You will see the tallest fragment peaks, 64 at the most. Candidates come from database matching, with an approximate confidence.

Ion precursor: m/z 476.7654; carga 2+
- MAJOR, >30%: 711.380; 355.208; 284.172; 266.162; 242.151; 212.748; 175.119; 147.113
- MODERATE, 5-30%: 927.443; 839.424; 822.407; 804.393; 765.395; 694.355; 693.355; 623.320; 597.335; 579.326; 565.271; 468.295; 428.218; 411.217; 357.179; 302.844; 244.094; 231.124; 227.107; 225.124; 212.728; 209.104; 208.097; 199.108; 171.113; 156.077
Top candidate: LQNELAHK
Est. probability: 0.99
Also possible: none found
Mods: none
Theoretical neutral mass: 951.5138 Da
Share of listed intensity explained: 61%
Backbone bonds with an ion: 6 of 7
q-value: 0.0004
From protein: Uveal autoantigen with coiled-coil domains and ankyrin repeats (UACA, Q9BZF9)
Position in protein: 463-470
Precursor neutral mass: 951.516 Da
Labelled peaks: 147.113 [y1], 209.104 [internal AH], 225.124 [b2-NH3], 242.151 [b2], 244.094 [internal NE], 266.162 [y2-H2O], 284.172 [y2], 355.208 [y3], 357.179 [internal NEL], 411.217 [y7-H2O²⁺], 428.218 [internal NELA], 468.295 [y4], 579.326 [y5-H2O], 597.335 [y5], 694.355 [y6-NH3], 711.380 [y6], 822.407 [y7-NH3]

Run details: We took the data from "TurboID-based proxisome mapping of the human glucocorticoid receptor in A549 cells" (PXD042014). The biological source of the sample is Homo sapiens. The sample: strain: A549; material: cells; extract: streptavidin pull-down of biotinylated proteins. Peptides were produced with trypsin as the protease. Fragmentation by HCD; spectra measured on Q Exactive HF.